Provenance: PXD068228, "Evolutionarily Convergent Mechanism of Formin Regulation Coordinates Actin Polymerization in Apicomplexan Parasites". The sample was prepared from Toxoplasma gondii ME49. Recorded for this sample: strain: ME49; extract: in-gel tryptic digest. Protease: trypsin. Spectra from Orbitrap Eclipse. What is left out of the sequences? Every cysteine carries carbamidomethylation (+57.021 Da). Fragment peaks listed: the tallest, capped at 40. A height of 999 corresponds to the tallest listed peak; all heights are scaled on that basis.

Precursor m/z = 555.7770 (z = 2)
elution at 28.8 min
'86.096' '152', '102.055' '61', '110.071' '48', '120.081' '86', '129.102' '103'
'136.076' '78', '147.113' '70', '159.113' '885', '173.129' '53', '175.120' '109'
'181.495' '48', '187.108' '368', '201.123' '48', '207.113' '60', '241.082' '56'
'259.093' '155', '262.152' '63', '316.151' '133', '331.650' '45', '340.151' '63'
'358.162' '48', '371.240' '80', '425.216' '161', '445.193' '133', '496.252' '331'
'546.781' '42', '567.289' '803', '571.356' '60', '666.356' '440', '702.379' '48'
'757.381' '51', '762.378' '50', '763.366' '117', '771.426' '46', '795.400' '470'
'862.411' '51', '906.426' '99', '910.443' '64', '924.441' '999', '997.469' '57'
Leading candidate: SVEEVAAYSR, 99%
PTMs: none
Mass error: +3.7 ppm
Precursor neutral mass: 1109.539 Da
Order not shown by the fragments: S1-V2
Assigned peaks: 175.120 (y1), 262.152 (y2), 425.216 (y3), 496.252 (y4), 567.289 (y5), 666.356 (y6), 795.400 (y7), 924.441 (y8), 187.108 (b2), 316.151 (b3), 445.193 (b4), 906.426 (y8-H2O), 159.113 (a2), 241.082 (EE-H2O internal), 259.093 (EE internal), 340.151 (VEE-H2O internal), 358.162 (VEE internal), 102.055 (immonium E), 136.076 (immonium Y)